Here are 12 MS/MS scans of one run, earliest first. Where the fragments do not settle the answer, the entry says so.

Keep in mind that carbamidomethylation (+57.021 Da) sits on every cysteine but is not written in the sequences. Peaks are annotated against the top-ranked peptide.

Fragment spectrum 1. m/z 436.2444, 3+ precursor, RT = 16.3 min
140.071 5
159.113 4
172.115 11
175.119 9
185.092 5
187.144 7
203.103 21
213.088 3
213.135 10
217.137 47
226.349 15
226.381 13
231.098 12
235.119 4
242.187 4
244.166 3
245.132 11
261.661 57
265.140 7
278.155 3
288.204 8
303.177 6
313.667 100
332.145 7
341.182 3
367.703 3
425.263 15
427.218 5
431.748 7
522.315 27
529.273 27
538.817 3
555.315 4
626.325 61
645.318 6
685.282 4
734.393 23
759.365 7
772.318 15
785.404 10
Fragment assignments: y4++ = 261.661, y4 = 522.315, y6 = 734.393, a2 = 203.103, y3 = 425.263, b2 = 231.098, b7 = 785.404, y3++ = 213.135, y1 = 175.119, y2 = 288.204, b3 = 332.145, y7++ = 431.748, b4-H2O = 427.218, b5-H2O = 555.315, b2-H2O = 213.088, y6++ = 367.703, int. KPD = 341.182, y9++ = 538.817
Candidate peptides:
#1 TETLKPDPHLR 99%
Error: +5.6 ppm | Matched intensity: 38%

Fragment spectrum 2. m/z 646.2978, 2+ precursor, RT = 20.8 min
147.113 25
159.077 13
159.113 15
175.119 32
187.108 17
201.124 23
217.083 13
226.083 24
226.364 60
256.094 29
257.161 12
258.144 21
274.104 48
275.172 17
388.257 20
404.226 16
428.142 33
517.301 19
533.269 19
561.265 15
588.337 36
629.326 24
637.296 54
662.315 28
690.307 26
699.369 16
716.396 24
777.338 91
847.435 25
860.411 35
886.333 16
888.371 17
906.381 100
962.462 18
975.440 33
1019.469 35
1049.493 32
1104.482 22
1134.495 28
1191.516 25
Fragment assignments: precursor-H2O++ = 637.296, y5 = 588.337, b4-NH3 = 428.142, y9 = 1049.493, y7 = 847.435, y1 = 147.113, b2-NH3 = 226.083, y6 = 716.396, y2-NH3 = 258.144, y3 = 388.257, y4 = 517.301, y8 = 962.462, y2 = 275.172, y6-NH3 = 699.369, b8-H2O = 886.333, y2-H2O = 257.161
Candidate peptides:
#1 QNSDMQAELQK 90%
Error: -4.9 ppm | Matched intensity: 34%
Another precursor seems to contribute: ASDLEDEESAAR (2+), giving b2 = 159.077, y1 = 175.119, b3 = 274.104, y4 = 404.226, y5 = 533.269, y6 = 662.315, y7 = 777.338, y8 = 906.381, y9 = 1019.469, y10 = 1134.495

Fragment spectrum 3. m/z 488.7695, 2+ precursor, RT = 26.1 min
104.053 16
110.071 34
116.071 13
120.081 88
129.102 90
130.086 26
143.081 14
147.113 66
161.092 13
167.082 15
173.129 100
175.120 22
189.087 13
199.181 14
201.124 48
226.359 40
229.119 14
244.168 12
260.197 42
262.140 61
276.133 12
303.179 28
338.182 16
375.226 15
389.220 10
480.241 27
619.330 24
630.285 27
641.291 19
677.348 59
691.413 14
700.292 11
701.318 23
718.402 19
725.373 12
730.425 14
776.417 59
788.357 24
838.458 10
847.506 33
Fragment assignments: a2 = 173.129, y1-H2O = 129.102, y1 = 147.113, y8 = 776.417, y7 = 677.348, b2 = 201.124, y1-NH3 = 130.086, b8-H2O = 725.373
Candidate peptides:
#1 SLVGSEGLSK 90%
Error: +0.8 ppm | Matched intensity: 38%

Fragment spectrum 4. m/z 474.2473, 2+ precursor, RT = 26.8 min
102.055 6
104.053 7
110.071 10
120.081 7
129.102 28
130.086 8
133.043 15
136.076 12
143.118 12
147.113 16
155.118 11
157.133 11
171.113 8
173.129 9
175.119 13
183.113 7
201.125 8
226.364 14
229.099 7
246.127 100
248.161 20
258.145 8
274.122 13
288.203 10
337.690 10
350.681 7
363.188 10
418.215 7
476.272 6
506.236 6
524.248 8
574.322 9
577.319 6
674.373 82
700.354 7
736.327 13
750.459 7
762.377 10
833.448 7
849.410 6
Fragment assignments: a2 = 246.127, y6 = 674.373, y1-H2O = 129.102, y1 = 147.113, a1 = 133.043, b2 = 274.122, y6++ = 337.690, y3 = 363.188, int. IS-CO = 173.129, int. IS = 201.125, y2-H2O = 258.145, y1-NH3 = 130.086, int. IS-H2O = 183.113, imm E = 102.055, y4 = 476.272, y5 = 577.319
Candidate peptides:
#1 CLPTISEK 99%
Error: +0.7 ppm | Matched intensity: 59%

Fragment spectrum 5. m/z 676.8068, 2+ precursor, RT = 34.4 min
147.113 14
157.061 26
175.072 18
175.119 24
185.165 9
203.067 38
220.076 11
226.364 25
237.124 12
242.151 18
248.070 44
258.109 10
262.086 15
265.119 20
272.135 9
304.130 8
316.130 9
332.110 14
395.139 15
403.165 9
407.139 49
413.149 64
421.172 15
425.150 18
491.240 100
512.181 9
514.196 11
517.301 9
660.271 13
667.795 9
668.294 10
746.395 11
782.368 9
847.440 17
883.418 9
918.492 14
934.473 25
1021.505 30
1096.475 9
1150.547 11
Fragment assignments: b2 = 203.067, y9 = 1021.505, y8 = 934.473, a2 = 175.072, y7 = 847.440, y1 = 147.113, b3 = 332.110, y6 = 746.395, y10 = 1150.547, precursor-NH3++ = 668.294
Candidate peptides:
#1 SDESSTDLEELK 99%
Error: -0.0 ppm | Matched intensity: 24%

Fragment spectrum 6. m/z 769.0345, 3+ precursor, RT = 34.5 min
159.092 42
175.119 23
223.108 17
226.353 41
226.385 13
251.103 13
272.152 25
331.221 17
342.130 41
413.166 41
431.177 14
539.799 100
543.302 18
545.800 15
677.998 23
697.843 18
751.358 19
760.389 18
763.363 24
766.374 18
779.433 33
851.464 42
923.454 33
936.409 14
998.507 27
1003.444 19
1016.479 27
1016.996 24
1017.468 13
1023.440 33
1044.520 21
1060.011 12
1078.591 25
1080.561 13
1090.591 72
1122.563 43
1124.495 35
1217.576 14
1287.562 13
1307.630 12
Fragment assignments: imm W = 159.092, y18++ = 923.454, y4++ = 272.152, precursor-NH3+++ = 763.363, y1 = 175.119, y19+++ = 677.998, y14++ = 766.374, y4 = 543.302, y13++ = 697.843, y2 = 331.221, y20++ = 1060.011
Candidate peptides:
#1 WSWGGSLHGSPSIHSADPDRR 90%
Error: +1.4 ppm | Matched intensity: 24%

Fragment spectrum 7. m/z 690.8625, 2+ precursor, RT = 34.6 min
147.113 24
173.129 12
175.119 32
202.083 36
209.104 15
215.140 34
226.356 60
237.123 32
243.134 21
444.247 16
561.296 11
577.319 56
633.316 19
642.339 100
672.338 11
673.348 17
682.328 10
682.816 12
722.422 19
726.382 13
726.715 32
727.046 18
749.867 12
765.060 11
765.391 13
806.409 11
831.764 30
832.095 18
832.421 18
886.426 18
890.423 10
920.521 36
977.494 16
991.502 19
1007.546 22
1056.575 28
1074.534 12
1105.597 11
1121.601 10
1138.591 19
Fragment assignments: y8 = 920.521, a2 = 215.140, y1 = 147.113, y9 = 1007.546, b2 = 243.134, y6 = 722.422, y10 = 1138.591
Candidate peptides:
#1 EIMSPTPVELHK 90%
Error: -1.0 ppm | Matched intensity: 19%

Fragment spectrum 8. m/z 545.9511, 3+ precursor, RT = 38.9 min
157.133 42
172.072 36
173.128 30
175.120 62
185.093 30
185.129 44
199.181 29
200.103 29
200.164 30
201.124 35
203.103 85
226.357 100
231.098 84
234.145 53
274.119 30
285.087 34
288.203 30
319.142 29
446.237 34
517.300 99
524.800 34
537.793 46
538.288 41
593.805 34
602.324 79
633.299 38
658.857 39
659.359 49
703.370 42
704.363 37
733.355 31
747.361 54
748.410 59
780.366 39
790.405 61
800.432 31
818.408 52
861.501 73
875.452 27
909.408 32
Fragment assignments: y6 = 602.324, y1 = 175.120, y8 = 790.405, y7 = 703.370, y4 = 446.237, b7 = 733.355, b2 = 200.103
Candidate peptides:
#1 AQSPSYVISTGVSPSR 90%
Error: +3.1 ppm | Matched intensity: 18%

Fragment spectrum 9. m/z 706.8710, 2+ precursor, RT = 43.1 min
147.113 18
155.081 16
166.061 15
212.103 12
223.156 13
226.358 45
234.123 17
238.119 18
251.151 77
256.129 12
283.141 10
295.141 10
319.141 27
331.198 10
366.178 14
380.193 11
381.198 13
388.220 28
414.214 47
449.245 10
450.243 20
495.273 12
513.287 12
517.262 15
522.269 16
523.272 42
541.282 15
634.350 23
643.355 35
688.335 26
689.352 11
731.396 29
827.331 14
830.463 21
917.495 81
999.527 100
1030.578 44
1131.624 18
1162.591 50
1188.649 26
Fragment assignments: y9 = 999.527, b2 = 251.151, y10 = 1162.591, b3 = 414.214, int. PTG-H2O = 238.119, a2 = 223.156, int. PTG = 256.129
Candidate peptides:
#1 LHYPTGEVPFPR 60%
#2 none of these 40%
Another precursor seems to contribute: AGPGTLSVTIEGPSK (2+), giving y1 = 147.113, b4 = 283.141, y3 = 331.198, y4 = 388.220, y5 = 517.262, y7 = 731.396, y8 = 830.463, y9 = 917.495, y10 = 1030.578, y11 = 1131.624, y12 = 1188.649

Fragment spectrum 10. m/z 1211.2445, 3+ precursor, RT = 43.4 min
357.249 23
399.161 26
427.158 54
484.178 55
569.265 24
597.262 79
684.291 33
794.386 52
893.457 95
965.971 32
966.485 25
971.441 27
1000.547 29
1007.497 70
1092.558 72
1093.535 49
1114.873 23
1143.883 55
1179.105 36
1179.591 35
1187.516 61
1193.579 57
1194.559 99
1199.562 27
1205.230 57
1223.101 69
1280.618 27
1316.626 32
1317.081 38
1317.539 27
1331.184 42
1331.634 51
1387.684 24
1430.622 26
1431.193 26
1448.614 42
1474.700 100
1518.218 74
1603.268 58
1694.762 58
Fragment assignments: y29++ = 1474.700, b6 = 597.262, y30++ = 1518.218, y21++ = 1092.558, y24++ = 1223.101, b12 = 1187.516, b34++ = 1694.762, y32++ = 1603.268, precursor-H2O+++ = 1205.230, b5 = 484.178, y34+++ = 1143.883, b4 = 427.158, b15 = 1448.614, y23++ = 1179.591, b7 = 684.291, y18++ = 965.971, y9 = 1000.547, b10 = 971.441, y25++ = 1280.618, a4 = 399.161, b15-H2O = 1430.622, y28++ = 1431.193, a6 = 569.265, y27++ = 1387.684, y3 = 357.249, y33+++ = 1114.873
Candidate peptides:
#1 SDSHGLSSSLTDSSSPGVGASCRPSSQPIMSQSLPK 90%
Error: +6.2 ppm | Matched intensity: 63%

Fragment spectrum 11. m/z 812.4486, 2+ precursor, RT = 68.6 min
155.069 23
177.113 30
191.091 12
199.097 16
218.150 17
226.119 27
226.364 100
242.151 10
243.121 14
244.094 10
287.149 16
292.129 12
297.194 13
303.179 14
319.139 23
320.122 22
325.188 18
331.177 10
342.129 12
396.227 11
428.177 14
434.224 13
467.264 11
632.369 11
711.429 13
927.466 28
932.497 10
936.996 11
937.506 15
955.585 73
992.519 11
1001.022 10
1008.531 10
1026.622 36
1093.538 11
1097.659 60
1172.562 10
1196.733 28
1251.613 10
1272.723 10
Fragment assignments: y9 = 955.585, y11 = 1097.659, y10 = 1026.622, y12 = 1196.733, int. PGA = 226.119, int. PGAV = 325.188, b5 = 428.177, y15++ = 711.429, int. PGAVAA = 467.264, y6 = 632.369, int. PGAVA = 396.227, int. AVA = 242.151
Candidate peptides:
#1 DSPGAVAAPLISGVEIK 90%
Error: -3.3 ppm | Matched intensity: 39%

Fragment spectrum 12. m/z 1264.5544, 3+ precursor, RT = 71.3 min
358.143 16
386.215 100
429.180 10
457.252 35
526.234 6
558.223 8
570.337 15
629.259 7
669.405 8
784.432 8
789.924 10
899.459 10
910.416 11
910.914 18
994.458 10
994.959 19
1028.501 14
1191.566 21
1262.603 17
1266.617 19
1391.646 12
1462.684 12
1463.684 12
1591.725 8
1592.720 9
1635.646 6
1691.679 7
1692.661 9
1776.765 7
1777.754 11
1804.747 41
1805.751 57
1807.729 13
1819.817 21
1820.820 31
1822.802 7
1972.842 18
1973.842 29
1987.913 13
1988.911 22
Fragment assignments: y4 = 386.215, b18 isotope = 1805.751, b18 = 1804.747, y5 = 457.252, y17 isotope = 1820.820, b20 isotope = 1973.842, y19 isotope = 1988.911, y17 = 1819.817, y11 = 1191.566, y19++ isotope = 994.959, y17++ isotope = 910.914, b20 = 1972.842, y12 = 1262.603, int. PME = 358.143, y6 = 570.337, y10 = 1028.501, y19 = 1987.913, y13 = 1391.646, y14 isotope = 1463.684, y14 = 1462.684, y17++ = 910.416, y19++ = 994.458, y9 = 899.459, int. APME = 429.180, y15 isotope = 1592.720, int. PMEAE = 558.223, y7 = 669.405, y8 = 784.432, y15 = 1591.725, int. PMEAEA = 629.259, int. PAPME = 526.234
Candidate peptides:
#1 LASYLSGCHGEDGGDDGLPAPMEAEAYEDDVLAPGGR 90%
Error: +1.3 ppm | Matched intensity: 87%

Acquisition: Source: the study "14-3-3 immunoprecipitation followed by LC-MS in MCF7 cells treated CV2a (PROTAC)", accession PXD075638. The sample derives from Homo sapiens. Pan-14-3-3 antibody immunoprecipitation from 1 mg lysate on protein A/G magnetic beads, on-bead trypsin digestion, C18 desalting; nanoLC C18 50 cm, 68 min gradient, Orbitrap Exploris 480, DDA HCD positive mode. Experimental condition: strain: MCF7; material: cells; extract: pan-14-3-3 immunoprecipitation. Peptides were generated by digestion with trypsin. Acquired on Orbitrap Exploris 480 with HCD.